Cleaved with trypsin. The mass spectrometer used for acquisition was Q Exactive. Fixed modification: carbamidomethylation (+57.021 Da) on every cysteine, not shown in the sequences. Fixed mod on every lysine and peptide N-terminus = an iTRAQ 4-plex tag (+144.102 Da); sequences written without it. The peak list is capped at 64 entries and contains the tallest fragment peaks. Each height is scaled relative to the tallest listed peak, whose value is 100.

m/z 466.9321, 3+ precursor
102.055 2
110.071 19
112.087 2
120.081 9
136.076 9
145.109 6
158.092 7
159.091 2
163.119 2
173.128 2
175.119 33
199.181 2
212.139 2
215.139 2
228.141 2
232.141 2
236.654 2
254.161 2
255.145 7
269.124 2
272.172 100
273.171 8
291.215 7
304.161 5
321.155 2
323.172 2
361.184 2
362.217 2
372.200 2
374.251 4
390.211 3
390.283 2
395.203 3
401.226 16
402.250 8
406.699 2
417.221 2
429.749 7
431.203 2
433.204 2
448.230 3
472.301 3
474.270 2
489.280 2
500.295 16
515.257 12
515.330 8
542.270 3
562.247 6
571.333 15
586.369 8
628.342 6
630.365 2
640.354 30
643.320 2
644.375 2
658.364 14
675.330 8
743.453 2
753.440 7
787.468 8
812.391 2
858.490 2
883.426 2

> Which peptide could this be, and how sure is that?
QQVASLIGADPR
Confidence: 0.99

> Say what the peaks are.
imm. R-NH3: 112.087
tag ion: 145.109
y1-NH3: 158.092
y1: 175.119
y2-H2O: 254.161
y2-NH3: 255.145
y2: 272.172
b1: 273.171
b2: 401.226
a3: 472.301
b3: 500.295
y5: 515.257
b4: 571.333
y6: 628.342
a5: 630.365
b5-H2O: 640.354
b5: 658.364
b6-H2O: 753.440

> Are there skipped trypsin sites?
Zero.

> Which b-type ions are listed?
b1, b2, b3, b4 and b5.

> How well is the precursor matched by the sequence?
The mass error is -0.3 ppm, as the calculated m/z is 466.9322.